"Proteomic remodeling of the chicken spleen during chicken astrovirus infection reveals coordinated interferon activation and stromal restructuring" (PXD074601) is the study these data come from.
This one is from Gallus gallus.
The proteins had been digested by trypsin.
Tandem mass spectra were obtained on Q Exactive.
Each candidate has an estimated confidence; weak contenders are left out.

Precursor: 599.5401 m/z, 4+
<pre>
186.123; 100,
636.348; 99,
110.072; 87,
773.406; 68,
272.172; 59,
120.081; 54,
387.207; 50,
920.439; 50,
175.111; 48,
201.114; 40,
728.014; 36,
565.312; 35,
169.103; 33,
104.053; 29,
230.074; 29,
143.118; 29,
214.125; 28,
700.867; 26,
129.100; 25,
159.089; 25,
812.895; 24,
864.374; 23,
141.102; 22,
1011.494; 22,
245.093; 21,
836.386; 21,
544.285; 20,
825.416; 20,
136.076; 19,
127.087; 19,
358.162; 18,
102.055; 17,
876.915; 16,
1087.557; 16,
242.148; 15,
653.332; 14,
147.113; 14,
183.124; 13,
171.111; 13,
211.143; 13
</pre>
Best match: unidentified
Neutral mass: 2394.131 Da